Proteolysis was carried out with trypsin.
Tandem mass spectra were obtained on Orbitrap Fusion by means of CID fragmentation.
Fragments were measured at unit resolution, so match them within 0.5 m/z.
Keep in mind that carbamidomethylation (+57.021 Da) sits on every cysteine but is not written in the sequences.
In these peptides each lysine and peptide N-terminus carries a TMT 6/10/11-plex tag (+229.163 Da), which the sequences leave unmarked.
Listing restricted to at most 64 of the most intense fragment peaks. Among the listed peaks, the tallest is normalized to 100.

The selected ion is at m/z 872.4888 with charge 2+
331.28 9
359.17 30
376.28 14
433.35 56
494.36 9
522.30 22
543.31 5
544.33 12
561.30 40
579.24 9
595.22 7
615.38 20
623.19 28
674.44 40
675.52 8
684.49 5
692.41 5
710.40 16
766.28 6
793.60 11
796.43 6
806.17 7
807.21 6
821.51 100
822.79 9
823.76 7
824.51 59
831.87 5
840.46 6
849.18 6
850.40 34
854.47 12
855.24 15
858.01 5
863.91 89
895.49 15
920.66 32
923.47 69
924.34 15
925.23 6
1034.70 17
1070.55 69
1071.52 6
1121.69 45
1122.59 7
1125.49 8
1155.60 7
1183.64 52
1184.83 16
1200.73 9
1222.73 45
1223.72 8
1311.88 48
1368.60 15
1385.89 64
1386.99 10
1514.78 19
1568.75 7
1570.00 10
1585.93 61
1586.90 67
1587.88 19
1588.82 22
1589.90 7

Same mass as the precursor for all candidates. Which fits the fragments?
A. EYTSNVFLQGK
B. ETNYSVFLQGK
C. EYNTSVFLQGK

Choice A (EYTSNVFLQGK).

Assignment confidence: near certain, 99%
Annotation:
331.28,a1+
359.17,b1+
376.28,y1+
433.35,y2+
494.36,a2+
522.30,b2+
543.31,y3-H2O+
544.33,y3-NH3+
561.30,y3+
595.22,a3+
674.44,y4+
675.52,y4+ iso1
684.49,y10-H2O++
692.41,b4-H2O+
710.40,b4+
796.43,a5+
821.51,y5+
824.51,b5+
863.91,prec-H2O++
895.49,a6+
920.66,y6+
923.47,b6+
924.34,b6+ iso1
1034.70,y7+
1070.55,b7+
1071.52,b7+ iso1
1121.69,y8+
1122.59,y8+ iso1
1155.60,a8+
1183.64,b8+
1184.83,b8+ iso1
1222.73,y9+
1223.72,y9+ iso1
1368.60,b10+
1385.89,y10+
1386.99,y10+ iso1